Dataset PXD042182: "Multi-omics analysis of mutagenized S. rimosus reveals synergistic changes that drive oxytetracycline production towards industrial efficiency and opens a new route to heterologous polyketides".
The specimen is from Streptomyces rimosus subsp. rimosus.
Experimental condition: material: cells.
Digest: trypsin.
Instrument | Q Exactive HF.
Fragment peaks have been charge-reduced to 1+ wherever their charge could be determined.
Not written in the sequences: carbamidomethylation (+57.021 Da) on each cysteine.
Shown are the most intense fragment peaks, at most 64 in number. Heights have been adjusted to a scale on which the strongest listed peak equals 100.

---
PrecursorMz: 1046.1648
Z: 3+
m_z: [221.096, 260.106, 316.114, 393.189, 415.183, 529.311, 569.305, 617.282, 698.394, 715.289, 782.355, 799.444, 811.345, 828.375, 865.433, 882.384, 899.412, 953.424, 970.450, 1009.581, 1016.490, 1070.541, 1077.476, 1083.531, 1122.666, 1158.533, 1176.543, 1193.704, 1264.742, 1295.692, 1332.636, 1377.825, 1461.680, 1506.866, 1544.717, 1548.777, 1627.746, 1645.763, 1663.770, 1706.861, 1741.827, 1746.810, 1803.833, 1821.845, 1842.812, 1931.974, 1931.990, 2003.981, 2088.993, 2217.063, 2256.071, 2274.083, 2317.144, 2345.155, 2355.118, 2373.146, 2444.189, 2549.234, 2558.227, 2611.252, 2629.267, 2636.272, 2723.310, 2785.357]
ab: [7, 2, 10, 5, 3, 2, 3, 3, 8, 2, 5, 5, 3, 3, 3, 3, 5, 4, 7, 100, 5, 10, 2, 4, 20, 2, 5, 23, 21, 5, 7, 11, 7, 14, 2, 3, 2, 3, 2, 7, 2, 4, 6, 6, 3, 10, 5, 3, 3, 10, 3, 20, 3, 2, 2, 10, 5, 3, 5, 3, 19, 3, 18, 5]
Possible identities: {"TPGHPEYGHTVGVETTTGPLGQGVANAVGMAM": "99%"}
Modifications: none
Molecular formula: C134H210N38O45S2
Intensity explained: 32%
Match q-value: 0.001
Organism: Streptomyces rimosus
Observed mass: 3135.473 Da
Order taken from the database: T1-H4, P5-Y7, G8-T10, T17-G18, P19-L20, V28-G29, A31-M32
Peak assignments:
b23 2274.083
b27 2629.267
b24 2373.146
b22 2217.063
b13 1332.636
y2 221.096
b14 1461.680
b18-H2O 1803.833
b18 1821.845
b7 782.355
b25 2444.189
b4 393.189
b20++ 1016.490
b29 2785.357
b26 2558.227
b11 1176.543
b17-H2O 1746.810
b16-H2O 1645.763
b21 2088.993
b12++ 617.282
b23-H2O 2256.071
b27-H2O 2611.252
b11-H2O 1158.533
b10 1077.476
b16 1663.770
b15-H2O 1544.717
int. GMA 260.106
a24 2345.155